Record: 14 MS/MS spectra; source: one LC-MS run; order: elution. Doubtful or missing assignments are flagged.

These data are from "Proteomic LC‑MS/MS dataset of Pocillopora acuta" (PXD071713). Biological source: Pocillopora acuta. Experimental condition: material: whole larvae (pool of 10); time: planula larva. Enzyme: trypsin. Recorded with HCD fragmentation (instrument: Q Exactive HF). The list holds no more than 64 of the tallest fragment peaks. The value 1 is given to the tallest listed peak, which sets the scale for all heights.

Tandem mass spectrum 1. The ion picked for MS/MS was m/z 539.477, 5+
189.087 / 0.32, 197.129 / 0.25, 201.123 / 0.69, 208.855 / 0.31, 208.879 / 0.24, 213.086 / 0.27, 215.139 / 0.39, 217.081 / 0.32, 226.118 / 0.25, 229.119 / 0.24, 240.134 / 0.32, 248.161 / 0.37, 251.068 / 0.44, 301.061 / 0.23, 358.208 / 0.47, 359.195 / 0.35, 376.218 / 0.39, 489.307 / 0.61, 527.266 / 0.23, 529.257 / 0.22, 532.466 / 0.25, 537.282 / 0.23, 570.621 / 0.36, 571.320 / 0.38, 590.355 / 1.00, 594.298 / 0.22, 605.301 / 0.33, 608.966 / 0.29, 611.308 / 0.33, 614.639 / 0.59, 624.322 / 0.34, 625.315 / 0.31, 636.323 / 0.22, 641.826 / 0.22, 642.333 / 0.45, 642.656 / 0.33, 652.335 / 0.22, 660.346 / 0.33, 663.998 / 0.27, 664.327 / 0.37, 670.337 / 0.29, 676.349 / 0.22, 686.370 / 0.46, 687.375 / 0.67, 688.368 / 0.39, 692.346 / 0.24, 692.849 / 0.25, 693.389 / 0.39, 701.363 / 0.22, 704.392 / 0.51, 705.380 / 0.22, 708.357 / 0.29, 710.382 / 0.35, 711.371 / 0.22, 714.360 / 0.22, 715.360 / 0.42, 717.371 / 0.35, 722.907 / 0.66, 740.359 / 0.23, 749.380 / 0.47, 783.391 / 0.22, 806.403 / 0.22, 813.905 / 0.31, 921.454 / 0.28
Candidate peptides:
1. SEKPPRVEEKGM[Oxidation]LETNFNTLQTK as its M+1 isotope (confidence 85%)
2. SEKPP[Oxidation]RVEEKGMLETNFNTLQTK as its M+1 isotope (confidence 5%)
3. SEKP[Oxidation]PRVEEKGMLETNFNTLQTK as its M+1 isotope (confidence 5%)
Peak annotations (best match): y2 (248.161), y3 (376.218), y4 (489.307), y5 (590.355), y6 (704.392), y20+++ (783.391), b2 (217.081), b12++ (692.849), b13++ (749.380), b14++ (813.905), b16++ (921.454), b16+++ (614.639), y3-H2O (358.208), y3-NH3 (359.195), y6-H2O (686.370), y6-NH3 (687.375), a2 (189.087)

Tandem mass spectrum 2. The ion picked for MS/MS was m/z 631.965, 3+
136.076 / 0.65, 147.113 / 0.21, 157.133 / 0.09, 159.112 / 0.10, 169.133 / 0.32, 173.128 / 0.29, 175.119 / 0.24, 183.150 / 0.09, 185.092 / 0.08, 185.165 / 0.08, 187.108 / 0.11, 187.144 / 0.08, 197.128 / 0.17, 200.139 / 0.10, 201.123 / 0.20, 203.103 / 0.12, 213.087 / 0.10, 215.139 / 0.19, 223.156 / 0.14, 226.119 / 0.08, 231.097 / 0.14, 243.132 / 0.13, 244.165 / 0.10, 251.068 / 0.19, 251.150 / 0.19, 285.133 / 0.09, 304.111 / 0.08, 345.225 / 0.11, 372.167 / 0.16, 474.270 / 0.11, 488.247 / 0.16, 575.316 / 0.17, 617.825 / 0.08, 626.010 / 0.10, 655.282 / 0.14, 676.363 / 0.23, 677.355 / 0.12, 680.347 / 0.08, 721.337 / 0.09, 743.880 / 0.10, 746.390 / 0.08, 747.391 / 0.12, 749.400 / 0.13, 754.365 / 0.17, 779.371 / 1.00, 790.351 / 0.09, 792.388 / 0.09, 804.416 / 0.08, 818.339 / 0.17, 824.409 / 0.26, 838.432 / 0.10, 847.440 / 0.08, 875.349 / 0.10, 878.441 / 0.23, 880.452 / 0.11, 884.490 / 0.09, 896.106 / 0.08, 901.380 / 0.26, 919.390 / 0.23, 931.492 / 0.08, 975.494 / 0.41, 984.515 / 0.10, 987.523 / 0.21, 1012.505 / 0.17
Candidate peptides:
1. FSHPADYTPVCTTELGR (confidence 90%)
Peak annotations: y1 (175.119), y3 (345.225), y4 (474.270), y5 (575.316), y6 (676.363), y7 (779.371), y8 (878.441), y9 (975.494), y9++ (488.247), b3 (372.167), b6 (655.282), b7 (818.339), b8 (919.390), b8-H2O (901.380), a7 (790.351), int(PV-CO) (169.133), int(TT-H2O) (185.092), int(PV) (197.128), int(TT) (203.103), int(TE-H2O) (213.087), int(EL-CO) (215.139), int(TE) (231.097), int(EL) (243.132), immonium Y (136.076)

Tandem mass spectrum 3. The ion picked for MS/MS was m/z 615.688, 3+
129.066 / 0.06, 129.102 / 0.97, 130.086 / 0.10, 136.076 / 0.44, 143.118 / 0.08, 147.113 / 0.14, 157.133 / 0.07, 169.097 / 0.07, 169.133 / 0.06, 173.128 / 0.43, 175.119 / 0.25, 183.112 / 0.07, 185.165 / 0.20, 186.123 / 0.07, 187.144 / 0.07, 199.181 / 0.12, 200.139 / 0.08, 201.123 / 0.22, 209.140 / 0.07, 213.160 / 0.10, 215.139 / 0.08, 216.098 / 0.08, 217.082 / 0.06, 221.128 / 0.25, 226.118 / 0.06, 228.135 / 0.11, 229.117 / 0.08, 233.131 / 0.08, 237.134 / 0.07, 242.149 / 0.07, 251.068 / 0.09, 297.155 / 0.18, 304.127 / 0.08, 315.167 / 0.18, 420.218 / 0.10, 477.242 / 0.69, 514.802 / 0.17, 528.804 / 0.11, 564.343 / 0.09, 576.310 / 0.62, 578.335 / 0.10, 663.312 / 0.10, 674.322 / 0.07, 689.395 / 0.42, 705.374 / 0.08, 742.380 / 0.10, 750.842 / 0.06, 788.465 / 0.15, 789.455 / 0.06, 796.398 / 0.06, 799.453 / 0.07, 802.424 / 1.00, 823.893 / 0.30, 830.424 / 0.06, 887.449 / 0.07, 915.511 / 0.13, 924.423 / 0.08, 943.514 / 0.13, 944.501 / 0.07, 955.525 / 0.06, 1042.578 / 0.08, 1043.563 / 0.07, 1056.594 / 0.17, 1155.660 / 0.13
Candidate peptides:
1. LSKEKIDEIVLVGGSTR as its M+1 isotope (confidence 99%)
Peak annotations: y1 (175.119), y4 (420.218), y5 (477.242), y6 (576.310), y7 (689.395), y8 (788.465), b2 (201.123), b8 (943.514), b9 (1056.594), b9++ (528.804), b10 (1155.660), b10++ (578.335), b2-H2O (183.112), a2 (173.128), a8 (915.511)

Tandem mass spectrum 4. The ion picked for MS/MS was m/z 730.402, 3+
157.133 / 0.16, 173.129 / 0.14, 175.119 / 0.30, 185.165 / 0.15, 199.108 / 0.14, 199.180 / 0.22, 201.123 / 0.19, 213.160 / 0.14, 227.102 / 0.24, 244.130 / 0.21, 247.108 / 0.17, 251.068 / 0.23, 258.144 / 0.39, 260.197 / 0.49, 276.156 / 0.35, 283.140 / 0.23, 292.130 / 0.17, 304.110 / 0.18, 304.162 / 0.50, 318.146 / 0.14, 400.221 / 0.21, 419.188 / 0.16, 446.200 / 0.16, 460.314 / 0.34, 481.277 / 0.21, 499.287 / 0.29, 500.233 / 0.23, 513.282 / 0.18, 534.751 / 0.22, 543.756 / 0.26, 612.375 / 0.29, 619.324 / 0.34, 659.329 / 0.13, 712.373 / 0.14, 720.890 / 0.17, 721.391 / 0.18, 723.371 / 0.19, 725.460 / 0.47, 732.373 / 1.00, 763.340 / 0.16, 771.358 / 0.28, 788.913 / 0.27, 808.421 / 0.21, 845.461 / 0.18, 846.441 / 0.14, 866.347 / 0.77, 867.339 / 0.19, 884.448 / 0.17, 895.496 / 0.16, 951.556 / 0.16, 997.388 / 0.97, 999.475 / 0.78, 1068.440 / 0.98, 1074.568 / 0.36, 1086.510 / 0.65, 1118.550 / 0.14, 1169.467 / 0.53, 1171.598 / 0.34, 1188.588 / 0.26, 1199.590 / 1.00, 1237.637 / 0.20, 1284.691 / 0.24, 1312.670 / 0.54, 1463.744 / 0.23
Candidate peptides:
1. VGDKVLLPEYGGTKINLDEK as its M+1 isotope (confidence 90%)
Peak annotations: y2 (276.156), y10 (1074.568), y11 (1237.637), y11++ (619.324), y13 (1463.744), y13++ (732.373), y14++ (788.913), y15++ (845.461), b4 (400.221), b5 (499.287), b6 (612.375), b7 (725.460), b9 (951.556), y2-H2O (258.144), y13-H2O++ (723.371), b5-H2O (481.277), b13-NH3 (1312.670), b14-NH3++ (720.890), a3 (244.130), b14-NH3++ M+1 (721.391)

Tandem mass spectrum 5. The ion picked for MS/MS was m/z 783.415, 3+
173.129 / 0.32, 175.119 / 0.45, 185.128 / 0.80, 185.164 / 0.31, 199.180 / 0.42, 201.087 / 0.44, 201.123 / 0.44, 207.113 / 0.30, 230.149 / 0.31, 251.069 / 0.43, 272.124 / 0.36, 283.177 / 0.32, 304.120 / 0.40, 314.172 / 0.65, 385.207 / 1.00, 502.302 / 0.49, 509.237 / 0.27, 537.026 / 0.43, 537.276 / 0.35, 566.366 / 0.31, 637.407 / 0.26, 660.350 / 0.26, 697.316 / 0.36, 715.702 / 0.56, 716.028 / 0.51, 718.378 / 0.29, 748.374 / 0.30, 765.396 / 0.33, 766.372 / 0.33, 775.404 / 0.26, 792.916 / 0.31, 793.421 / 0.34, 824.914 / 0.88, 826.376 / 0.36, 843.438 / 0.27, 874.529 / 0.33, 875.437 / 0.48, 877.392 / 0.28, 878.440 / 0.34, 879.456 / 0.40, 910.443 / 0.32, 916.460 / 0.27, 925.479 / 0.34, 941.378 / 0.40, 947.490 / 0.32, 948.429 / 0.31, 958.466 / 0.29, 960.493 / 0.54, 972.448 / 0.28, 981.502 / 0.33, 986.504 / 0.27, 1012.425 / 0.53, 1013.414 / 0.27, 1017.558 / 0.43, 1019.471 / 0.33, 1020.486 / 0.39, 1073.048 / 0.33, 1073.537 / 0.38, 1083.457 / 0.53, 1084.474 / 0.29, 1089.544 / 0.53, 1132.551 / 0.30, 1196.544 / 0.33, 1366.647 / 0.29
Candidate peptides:
1. IAEAIVTPGKGILAADESTGTM[Oxidation]GK as its M+2 isotope (confidence 99%)
Peak annotations: y5 (509.237), y7 (697.316), y9 (941.378), y10 (1012.425), y11 (1083.457), y12 (1196.544), y14 (1366.647), y17++ (824.914), y18++ (875.437), y20++ (981.502), b2 (185.128), b3 (314.172), b4 (385.207), y9-CH4SO (877.392), y10-CH4SO (948.429), y12-CH4SO (1132.551), y17-CH4SO++ (792.916), y18-CH4SO++ (843.438), y19-NH3++ (916.460), y22-NH3++ (1073.048), int(AEA) (272.124), int(PGK) (283.177), int(PGKGIL) (566.366), y17-CH4SO++ M+1 (793.421)

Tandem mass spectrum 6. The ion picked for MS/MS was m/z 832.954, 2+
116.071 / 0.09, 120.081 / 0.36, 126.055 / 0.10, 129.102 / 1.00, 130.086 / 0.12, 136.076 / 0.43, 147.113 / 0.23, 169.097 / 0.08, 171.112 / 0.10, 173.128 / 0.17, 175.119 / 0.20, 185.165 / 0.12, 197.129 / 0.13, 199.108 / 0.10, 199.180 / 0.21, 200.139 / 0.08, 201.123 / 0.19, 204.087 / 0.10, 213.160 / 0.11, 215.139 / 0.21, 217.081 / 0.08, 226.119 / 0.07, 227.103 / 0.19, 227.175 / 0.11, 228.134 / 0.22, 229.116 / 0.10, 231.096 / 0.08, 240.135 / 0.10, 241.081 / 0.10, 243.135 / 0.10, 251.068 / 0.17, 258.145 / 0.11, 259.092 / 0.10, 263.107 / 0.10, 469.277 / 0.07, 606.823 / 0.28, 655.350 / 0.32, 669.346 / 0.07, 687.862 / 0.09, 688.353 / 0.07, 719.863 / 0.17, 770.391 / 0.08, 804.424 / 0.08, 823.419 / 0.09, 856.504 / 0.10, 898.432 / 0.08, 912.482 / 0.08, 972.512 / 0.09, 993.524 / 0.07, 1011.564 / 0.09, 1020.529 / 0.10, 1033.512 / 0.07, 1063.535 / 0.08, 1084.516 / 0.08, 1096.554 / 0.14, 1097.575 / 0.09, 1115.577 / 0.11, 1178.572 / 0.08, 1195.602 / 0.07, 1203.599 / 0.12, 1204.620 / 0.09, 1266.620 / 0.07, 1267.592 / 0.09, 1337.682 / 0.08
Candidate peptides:
1. GGIVAAVCHGPAGIVNTK as its M+1 isotope (confidence 65%)
Peak annotations: y1 (147.113), y9 (856.504), y11 (1096.554), y12 (1195.602), y14 (1337.682), y14++ (669.346), b3 (228.134), b6 (469.277), b12 (1033.512), y1-H2O (129.102), y1-NH3 (130.086), a3 (200.139)

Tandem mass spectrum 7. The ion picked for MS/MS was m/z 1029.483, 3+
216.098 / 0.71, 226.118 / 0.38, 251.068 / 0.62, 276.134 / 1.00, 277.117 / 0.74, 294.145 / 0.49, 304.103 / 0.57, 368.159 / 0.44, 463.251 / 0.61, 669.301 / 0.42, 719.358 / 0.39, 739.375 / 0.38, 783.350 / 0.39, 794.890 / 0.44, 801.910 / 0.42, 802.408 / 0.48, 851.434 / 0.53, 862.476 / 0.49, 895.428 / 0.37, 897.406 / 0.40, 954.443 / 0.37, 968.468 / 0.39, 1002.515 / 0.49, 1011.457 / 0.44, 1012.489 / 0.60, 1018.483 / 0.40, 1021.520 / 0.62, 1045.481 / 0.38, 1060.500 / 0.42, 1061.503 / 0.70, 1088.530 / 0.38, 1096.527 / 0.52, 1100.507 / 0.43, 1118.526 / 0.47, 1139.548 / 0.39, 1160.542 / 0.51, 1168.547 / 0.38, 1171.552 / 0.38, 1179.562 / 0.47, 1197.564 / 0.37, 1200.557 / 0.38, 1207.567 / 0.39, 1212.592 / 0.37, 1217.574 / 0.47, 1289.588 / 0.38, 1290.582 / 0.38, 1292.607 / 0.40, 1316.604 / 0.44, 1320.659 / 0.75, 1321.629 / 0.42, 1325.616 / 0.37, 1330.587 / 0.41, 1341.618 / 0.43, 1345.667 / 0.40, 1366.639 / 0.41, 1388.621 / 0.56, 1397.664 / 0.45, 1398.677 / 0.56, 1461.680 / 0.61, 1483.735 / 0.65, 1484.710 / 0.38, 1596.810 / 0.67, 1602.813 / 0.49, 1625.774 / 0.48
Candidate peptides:
1. FADENFSLKHTGAGILSM[Oxidation]ANAGANTNGSQF (confidence 60%)
Peak annotations: y2 (294.145), b15++ (794.890), b16++ (851.434), b18++ (968.468), b21++ (1096.527), b24++ (1217.574), y2-H2O (276.134), y2-NH3 (277.117), y29-NH3++ (1461.680), b10-H2O (1171.552), b26-NH3++ (1316.604)

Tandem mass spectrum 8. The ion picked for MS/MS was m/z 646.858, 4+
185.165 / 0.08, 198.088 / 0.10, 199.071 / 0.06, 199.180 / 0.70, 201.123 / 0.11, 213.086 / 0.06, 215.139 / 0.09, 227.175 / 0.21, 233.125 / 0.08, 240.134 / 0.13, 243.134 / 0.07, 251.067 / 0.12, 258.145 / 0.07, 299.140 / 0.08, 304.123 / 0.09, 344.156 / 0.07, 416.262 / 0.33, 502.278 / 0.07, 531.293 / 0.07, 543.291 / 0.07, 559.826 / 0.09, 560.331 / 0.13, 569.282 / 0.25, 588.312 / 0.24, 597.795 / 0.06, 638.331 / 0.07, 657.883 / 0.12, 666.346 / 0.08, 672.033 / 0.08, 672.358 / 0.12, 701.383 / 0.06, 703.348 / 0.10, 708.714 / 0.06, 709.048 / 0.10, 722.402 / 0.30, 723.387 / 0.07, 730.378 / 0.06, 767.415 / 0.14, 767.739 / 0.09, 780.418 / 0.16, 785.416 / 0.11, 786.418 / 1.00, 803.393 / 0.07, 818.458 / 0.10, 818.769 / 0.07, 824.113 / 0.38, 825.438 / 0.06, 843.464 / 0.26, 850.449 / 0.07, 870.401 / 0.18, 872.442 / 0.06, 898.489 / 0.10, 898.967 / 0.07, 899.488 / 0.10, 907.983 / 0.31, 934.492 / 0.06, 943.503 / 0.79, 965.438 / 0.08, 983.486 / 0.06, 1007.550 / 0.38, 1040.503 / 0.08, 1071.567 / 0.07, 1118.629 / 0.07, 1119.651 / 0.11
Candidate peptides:
1. ILGSAQKAELEETGRVLSIGDGIAR as its M+1 isotope (confidence 98%)
Peak annotations: y4 (416.262), y5 (531.293), y6 (588.312), y7 (701.383), y13++ (657.883), y14++ (722.402), y16++ (843.464), y17++ (907.983), y18++ (943.503), y19++ (1007.550), y19+++ (672.033), y20++ (1071.567), y22+++ (767.415), y23+++ (786.418), y24+++ (824.113), b2 (227.175), b9 (898.489), b21+++ (723.387), y17-H2O++ (898.967), y17-NH3++ (899.488), y18-H2O++ (934.492), a2 (199.180), int(LS) (201.123), int(EL-CO) (215.139), int(LGS-H2O) (240.134), int(EL) (243.134), int(LGS) (258.145), int(GSAQ) (344.156)

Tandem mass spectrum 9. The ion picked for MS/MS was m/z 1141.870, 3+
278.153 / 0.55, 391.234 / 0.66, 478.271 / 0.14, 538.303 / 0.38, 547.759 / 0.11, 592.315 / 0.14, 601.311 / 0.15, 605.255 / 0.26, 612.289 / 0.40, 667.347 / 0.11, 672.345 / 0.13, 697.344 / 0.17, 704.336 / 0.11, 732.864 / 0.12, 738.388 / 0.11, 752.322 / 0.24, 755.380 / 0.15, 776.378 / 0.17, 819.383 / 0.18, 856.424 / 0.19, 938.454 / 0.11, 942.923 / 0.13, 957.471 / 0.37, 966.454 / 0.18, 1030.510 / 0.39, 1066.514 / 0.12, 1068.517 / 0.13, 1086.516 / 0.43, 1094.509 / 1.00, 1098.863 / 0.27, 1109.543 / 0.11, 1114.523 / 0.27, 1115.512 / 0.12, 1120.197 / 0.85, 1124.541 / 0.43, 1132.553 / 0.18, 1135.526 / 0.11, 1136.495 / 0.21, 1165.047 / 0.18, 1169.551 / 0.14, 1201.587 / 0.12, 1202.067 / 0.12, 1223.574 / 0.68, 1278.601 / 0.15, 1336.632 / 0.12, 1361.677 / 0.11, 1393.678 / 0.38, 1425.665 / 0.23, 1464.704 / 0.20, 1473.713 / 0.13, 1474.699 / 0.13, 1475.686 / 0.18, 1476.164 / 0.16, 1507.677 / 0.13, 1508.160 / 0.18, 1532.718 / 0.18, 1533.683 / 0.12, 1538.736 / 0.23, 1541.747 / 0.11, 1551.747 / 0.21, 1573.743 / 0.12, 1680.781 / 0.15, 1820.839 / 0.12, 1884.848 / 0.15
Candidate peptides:
1. FRCPEALFQPSFLGM[+15.9949]EASGIHETTYNSIMK as its M+3 isotope (confidence 50%)
2. FRCPEALFQ[+0.9840]PSFLGM[+15.9949]EASGIHETTYNSIMK as its M+2 isotope (confidence 40%)
Peak annotations (best match): y2 (278.153), y3 (391.234), y4 (478.271), y5 (592.315), y6 (755.380), y7 (856.424), y8 (957.471), y9 (1086.516), y10 (1223.574), y10++ (612.289), y12 (1393.678), y12++ (697.344), y14 (1551.747), y14++ (776.378), y15 (1680.781), y17 (1884.848), y17++ (942.923), y21++ (1165.047), y17-CH4SO (1820.839)

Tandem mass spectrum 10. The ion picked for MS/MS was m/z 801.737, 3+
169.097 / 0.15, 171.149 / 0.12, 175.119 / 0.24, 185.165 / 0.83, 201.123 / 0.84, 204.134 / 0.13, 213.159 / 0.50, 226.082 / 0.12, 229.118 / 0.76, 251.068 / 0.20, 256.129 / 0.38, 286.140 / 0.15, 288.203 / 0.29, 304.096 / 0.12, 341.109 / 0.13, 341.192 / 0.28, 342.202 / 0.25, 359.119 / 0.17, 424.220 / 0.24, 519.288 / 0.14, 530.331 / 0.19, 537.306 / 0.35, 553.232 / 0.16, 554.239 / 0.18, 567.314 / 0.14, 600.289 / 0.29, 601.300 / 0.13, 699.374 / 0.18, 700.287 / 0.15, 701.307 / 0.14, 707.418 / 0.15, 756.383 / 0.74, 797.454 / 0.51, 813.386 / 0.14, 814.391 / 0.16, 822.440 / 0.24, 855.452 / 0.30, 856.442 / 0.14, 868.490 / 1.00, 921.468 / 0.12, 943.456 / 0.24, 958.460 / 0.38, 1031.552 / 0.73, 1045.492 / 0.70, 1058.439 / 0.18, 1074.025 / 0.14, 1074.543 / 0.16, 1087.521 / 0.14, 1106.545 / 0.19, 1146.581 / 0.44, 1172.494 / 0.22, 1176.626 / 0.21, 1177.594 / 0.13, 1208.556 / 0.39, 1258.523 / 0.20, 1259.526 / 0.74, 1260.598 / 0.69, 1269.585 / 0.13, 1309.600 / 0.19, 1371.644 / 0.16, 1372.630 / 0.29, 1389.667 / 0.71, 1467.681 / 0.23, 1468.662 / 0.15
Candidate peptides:
1. PGTPAIGIDLGTTYSCVGVMQHGK as its M+1 isotope (confidence 90%)
Peak annotations: y2 (204.134), y3 (341.192), y5 (600.289), y6 (699.374), y7 (756.383), y8 (855.452), y9 (958.460), y10 (1045.492), y11 (1208.556), y12 (1309.600), y14 (1467.681), y21++ (1074.025), b3 (256.129), b5 (424.220), b6 (537.306), b8 (707.418), b9 (822.440), b6-H2O (519.288), b13-H2O (1176.626), int(GID) (286.140), int(IDL) (342.202), int(PAIGID) (567.314)

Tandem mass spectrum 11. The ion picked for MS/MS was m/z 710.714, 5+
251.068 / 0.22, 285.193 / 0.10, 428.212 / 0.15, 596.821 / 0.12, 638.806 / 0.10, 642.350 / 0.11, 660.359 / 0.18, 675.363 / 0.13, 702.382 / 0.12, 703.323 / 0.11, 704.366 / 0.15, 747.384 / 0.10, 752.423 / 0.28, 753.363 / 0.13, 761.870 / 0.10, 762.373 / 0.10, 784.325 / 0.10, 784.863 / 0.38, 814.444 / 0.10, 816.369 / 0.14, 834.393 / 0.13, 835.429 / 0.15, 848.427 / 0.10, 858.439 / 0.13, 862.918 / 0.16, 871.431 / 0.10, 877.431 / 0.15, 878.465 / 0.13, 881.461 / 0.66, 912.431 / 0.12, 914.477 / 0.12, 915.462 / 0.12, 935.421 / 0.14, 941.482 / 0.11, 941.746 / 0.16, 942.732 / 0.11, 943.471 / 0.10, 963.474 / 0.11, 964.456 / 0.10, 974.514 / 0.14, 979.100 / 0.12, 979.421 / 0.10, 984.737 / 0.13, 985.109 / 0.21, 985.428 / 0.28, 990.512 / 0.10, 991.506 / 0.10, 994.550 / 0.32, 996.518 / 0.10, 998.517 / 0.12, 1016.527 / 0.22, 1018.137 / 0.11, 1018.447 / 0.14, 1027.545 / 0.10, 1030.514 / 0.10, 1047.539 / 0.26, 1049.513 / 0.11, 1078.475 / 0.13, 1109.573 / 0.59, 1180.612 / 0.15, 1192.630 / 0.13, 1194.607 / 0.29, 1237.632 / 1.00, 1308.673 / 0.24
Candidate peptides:
1. SGFGFVEFDDYKDADDAVYELNHKEFM[Oxidation]GER as its M+3 isotope (confidence 60%)
Peak annotations: y6 (784.325), y7 (912.431), y10++ (638.806), y11++ (703.323), y12++ (784.863), y13++ (834.393), y23+++ (941.746), y7-CH4SO (848.427)

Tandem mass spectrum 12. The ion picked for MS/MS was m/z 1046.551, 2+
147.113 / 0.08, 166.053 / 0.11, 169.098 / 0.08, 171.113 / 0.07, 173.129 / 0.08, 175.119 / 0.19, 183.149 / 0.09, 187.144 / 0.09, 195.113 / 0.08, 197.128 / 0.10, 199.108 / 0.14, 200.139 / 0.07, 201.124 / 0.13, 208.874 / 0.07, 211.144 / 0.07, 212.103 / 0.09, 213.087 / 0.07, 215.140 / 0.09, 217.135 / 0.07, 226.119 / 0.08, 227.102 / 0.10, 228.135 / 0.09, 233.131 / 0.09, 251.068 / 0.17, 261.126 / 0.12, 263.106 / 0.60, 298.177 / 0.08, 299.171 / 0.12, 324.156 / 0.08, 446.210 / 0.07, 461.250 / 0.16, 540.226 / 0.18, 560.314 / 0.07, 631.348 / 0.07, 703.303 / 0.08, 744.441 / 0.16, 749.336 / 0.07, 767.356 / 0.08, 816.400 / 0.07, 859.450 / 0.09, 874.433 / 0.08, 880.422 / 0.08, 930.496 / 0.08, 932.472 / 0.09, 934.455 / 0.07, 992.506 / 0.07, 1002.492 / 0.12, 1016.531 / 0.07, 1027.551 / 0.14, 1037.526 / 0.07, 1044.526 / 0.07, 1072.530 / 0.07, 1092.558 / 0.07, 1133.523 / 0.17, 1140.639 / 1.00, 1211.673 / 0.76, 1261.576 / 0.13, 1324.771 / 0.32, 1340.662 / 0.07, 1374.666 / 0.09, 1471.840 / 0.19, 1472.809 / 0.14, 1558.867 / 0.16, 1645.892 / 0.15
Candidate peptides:
1. VAQM[Oxidation]SSFIAPLADLAVGAASR as its M+1 isotope (confidence 99%)
Peak annotations: y1 (175.119), y5 (461.250), y6 (560.314), y7 (631.348), y8 (744.441), y9 (859.450), y10 (930.496), y12 (1140.639), y13 (1211.673), y14 (1324.771), y15 (1471.840), y16 (1558.867), y17 (1645.892), b2 (171.113), b3 (299.171), b4 (446.210), b8 (880.422), b7-H2O (749.336), precursor-NH3++ (1037.526), int(AP) (169.098), int(PL-CO) (183.149), int(PL) (211.144), int(AVG) (228.135)

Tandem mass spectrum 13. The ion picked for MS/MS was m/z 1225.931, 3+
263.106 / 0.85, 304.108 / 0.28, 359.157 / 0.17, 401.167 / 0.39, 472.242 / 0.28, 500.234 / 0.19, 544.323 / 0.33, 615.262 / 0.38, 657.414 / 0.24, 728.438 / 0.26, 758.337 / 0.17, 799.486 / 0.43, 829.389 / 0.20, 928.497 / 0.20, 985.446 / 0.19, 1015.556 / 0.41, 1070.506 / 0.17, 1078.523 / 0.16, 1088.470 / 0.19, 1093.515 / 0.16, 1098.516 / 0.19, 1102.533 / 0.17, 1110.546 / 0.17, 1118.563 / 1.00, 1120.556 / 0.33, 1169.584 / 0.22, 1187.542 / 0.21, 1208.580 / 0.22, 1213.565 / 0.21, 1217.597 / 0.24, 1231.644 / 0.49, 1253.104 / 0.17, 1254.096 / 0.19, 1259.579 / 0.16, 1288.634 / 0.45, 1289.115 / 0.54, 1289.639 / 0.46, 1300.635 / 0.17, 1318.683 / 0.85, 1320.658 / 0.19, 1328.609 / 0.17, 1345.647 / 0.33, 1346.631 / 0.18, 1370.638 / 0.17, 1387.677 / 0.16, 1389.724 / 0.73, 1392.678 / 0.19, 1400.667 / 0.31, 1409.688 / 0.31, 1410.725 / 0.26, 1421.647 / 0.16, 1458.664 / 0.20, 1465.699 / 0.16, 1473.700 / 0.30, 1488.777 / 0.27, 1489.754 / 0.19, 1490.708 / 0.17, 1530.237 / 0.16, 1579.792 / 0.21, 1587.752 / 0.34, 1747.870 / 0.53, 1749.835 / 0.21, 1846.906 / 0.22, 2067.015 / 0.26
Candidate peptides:
1. LGDDVDLEQIAAETHGYVGSDVASLCSEAALQQIR as its M+2 isotope (confidence 90%)
Peak annotations: y4 (544.323), y5 (657.414), y6 (728.438), y7 (799.486), y9 (1015.556), y10 (1118.563), y11 (1231.644), y12 (1318.683), y13 (1389.724), y14 (1488.777), y17 (1747.870), y18 (1846.906), y20 (2067.015), y21++ (1102.533), y23++ (1217.597), y24++ (1253.104), y25++ (1288.634), y28++ (1473.700), y29++ (1530.237), y30++ (1587.752), b4 (401.167), b5 (500.234), b6 (615.262), b9 (985.446), b10 (1098.516), b11 (1169.584), b21++ (1093.515), y23-H2O++ (1208.580), y27-NH3++ (1400.667), b24-NH3++ (1213.565), a5 (472.242), int(VGSD) (359.157)

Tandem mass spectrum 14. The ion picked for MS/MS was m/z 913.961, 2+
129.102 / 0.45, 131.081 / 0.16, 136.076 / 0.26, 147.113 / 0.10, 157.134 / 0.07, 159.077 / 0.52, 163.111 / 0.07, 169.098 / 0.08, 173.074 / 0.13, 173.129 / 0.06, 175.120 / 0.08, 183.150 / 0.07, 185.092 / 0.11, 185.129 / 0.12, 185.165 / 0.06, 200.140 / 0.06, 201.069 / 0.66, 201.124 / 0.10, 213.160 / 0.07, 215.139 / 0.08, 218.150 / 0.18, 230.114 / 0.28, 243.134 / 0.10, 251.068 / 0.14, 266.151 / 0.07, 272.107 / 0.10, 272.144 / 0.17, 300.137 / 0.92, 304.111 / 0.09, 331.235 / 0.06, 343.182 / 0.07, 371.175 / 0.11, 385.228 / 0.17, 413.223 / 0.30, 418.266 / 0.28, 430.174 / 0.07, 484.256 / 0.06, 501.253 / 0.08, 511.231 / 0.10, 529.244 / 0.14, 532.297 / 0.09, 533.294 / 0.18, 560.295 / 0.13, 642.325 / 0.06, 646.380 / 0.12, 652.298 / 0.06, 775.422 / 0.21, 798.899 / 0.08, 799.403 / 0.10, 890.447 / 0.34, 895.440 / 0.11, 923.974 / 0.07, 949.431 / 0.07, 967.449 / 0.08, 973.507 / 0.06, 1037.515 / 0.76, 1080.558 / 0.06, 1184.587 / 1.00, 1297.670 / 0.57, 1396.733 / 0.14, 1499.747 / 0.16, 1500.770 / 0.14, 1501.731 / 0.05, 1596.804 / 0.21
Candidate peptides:
1. SAAPCVLFFDELDSIAK as its M+1 isotope (confidence 90%)
Peak annotations: y1 (147.113), y2 (218.150), y3 (331.235), y4 (418.266), y5 (533.294), y6 (646.380), y7 (775.422), y8 (890.447), y9 (1037.515), y10 (1184.587), y11 (1297.670), y12 (1396.733), y13 (1499.747), y14 (1596.804), y14++ (798.899), b2 (159.077), b3 (230.114), b5 (430.174), b6 (529.244), b7 (642.325), y1-H2O (129.102), y2-H2O (200.140), y2-NH3 (201.124), b6-H2O (511.231), a2 (131.081), a6 (501.253), int(IA-CO) (157.134), int(AP) (169.098), int(PC-CO) (173.074), int(IA) (185.129), int(VL-CO) (185.165), int(PC) (201.069), int(VL) (213.160), int(EL-CO) (215.139), int(EL) (243.134), int(APC) (272.107), int(PCV) (300.137), int(APCV) (371.175), int(PCVL) (413.223), y14++ M+1 (799.403)